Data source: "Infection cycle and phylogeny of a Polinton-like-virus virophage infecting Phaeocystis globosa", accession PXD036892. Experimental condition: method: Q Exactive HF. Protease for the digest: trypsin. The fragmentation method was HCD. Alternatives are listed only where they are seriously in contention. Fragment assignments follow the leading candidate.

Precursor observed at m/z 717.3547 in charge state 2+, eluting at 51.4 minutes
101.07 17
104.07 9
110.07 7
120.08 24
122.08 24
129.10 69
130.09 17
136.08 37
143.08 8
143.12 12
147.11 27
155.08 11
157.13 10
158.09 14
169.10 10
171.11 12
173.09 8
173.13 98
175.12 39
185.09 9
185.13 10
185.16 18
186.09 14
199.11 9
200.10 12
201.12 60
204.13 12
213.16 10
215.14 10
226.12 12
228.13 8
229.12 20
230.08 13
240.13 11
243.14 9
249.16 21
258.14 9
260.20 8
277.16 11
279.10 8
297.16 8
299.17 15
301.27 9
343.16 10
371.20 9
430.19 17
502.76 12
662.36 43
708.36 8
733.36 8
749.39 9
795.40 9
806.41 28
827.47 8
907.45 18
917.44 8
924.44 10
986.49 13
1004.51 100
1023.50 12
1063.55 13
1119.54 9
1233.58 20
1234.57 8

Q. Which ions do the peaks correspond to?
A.
y1: 175.12
y5: 662.36
y6: 749.39
y7: 806.41
y9: 1004.51
y9++: 502.76
y10: 1119.54
y12: 1233.58
b2: 201.12
b3: 258.14
b5: 430.19
y1-NH3: 158.09
b3-H2O: 240.13
b4-H2O: 297.16
a2: 173.13
internal-LG-CO: 143.12
internal-LG: 171.11
internal-SP: 185.09
internal-PT: 199.11
internal-LGG: 228.13
internal-GGD: 230.08
internal-LY-CO: 249.16
internal-LY: 277.16
internal-LGGD: 343.16
Y immonium: 136.08

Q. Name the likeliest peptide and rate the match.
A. SLGGDPTGSPLYNR (confident)

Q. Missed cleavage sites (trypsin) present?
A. Zero missed sites.

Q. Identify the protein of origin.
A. Peptidase S9A N-terminal domain-containing protein (PANT1444_LOCUS8018, A0A7S0EFF2, Phaeocystis antarctica), residues 80 to 93.

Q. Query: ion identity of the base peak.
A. The peak at m/z 1004.51 belongs to y9, i.e. the last 9 residues (PTGSPLYNR), charge 1+.